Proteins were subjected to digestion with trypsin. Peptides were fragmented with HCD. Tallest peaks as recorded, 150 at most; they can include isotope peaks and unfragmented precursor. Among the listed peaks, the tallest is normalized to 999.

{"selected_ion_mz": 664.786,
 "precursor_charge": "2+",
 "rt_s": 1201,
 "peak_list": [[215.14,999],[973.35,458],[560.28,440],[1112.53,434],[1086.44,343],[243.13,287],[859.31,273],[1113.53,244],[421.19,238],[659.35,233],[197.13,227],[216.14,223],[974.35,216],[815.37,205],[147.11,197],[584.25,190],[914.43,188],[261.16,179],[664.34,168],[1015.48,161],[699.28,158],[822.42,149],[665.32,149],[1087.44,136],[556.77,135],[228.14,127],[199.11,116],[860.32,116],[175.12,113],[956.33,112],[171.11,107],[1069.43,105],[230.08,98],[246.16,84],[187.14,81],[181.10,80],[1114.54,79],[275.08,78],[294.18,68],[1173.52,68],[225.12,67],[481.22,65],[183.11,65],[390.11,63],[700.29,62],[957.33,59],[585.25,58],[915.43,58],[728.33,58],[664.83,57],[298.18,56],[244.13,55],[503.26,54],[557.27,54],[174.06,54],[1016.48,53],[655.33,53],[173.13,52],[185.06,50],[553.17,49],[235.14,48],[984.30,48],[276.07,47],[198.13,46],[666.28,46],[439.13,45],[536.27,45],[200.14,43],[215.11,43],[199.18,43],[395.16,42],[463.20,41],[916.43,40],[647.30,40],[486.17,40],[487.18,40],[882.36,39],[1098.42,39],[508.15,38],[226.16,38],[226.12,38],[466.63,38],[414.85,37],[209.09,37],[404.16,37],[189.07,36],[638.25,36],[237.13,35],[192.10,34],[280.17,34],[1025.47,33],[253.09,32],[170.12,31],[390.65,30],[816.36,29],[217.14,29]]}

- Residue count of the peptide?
  It has 10 residues.

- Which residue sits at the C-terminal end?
  K = lysine.

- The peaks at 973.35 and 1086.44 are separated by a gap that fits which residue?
  A residue mass of 113.08, that of leucine or isoleucine (L/I), matches the observed gap of 113.09.

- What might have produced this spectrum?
  EILNC[+57.0215]DYC[+57.0215]NK [firm]

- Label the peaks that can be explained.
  {"147.11": "y1+ +K", "261.16": "y2+ +N", "421.19": "y3+ +C[+57.0215]", "584.25": "y4+ +Y", "699.28": "y5+ +D", "859.31": "y6+ +C[+57.0215]", "973.35": "y7+ +N", "487.18": "y7++", "1086.44": "y8+ +L", "243.13": "b2+ +EI", "404.16": "y3-NH3+", "956.33": "y7-NH3+", "225.12": "b2-H2O+", "215.14": "a2+", "228.14": "int(LN)", "275.08": "int(NC[+57.0215])", "276.07": "int(C[+57.0215]D)", "390.11": "int(NC[+57.0215]D)", "553.17": "int(NC[+57.0215]DY)", "585.25": "y4+ isotope", "700.29": "y5+ isotope", "860.32": "y6+ isotope", "957.33": "y7-NH3+ isotope", "974.35": "y7+ isotope", "1087.44": "y8+ isotope"}